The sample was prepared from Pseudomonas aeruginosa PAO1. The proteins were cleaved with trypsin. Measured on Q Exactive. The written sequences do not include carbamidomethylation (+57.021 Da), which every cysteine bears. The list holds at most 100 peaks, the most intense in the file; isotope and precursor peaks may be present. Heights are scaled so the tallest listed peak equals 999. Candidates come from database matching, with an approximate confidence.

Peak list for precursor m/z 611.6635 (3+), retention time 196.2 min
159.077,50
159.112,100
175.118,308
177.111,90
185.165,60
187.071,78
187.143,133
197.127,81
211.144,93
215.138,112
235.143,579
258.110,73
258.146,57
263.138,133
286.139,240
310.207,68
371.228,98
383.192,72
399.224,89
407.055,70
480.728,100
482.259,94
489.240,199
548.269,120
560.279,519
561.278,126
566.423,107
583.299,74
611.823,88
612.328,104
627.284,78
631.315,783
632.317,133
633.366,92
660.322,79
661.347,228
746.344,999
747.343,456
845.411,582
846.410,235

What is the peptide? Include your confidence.
- YVLDGIITLVDAANAER [0.99]

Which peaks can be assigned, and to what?
mz,ion
159.08,internal DA-CO
175.12,y1
187.07,internal DA
187.14,internal IT-CO
197.13,internal IT-H2O
215.14,internal IT
235.14,a2
258.11,internal DAA
263.14,b2
286.14,internal LDG
399.22,internal LDGI
489.24,y4
548.27,b5
560.28,y5
561.28,y5 isotope
631.32,y6
632.32,y6 isotope
661.35,b6
746.34,y7
747.34,y7 isotope
845.41,y8
846.41,y8 isotope

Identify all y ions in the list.
y1, y4, y5, y6, y7 and y8.